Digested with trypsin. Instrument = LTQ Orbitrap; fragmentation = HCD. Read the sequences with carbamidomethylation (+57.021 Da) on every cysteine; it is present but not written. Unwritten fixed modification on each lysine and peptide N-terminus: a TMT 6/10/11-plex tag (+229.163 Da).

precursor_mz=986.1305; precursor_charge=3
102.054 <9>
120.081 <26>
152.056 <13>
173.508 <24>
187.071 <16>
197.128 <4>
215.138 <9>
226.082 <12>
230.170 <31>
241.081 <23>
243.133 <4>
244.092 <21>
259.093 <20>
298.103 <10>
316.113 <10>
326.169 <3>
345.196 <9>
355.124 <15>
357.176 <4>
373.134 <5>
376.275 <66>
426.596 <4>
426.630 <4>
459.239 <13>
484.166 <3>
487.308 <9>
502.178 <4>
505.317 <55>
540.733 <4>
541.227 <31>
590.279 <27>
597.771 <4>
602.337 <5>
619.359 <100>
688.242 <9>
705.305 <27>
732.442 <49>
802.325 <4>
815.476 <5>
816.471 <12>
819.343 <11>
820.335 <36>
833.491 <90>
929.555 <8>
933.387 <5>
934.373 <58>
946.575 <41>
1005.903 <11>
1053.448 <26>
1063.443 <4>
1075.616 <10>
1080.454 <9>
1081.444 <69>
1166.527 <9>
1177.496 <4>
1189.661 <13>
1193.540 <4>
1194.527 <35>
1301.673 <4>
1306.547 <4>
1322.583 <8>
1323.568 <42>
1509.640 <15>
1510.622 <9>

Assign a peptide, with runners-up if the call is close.
DNMN(+0.98)DNFLEGEEENELTLNEK
How sure: almost certain

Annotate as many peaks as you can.
y3 619.359
y5 833.491
b7 1081.444
y1 376.275
b6 934.373
y2 505.317
y4 732.442
b9 1323.568
y6 946.575
b5 820.335
b8 1194.527
cleaved tag 230.170
b4 705.305
b3 590.279
a7 1053.448
imm F 120.081
EE-H2O internal 241.081
EN internal 244.092
EE internal 259.093
EG internal 187.071
EEN-H2O internal 355.124
b11 1509.640
b2 459.239
y8 1189.661
EN-H2O internal 226.082
y5-NH3 816.471
y7 1075.616
EGE-H2O internal 298.103
EGE internal 316.113
LT internal 215.138
a8 1166.527
imm E 102.054
y2-H2O 487.308
b1 345.196
y6-NH3 929.555
y3-NH3 602.337
EEN internal 373.134
y5-H2O 815.476
LE internal 243.133
EEEN internal 502.178
NEL internal 357.176
y9-NH3 1301.673
b9-NH3 1306.547
b5-H2O 802.325
b8-NH3 1177.496
LT-H2O internal 197.128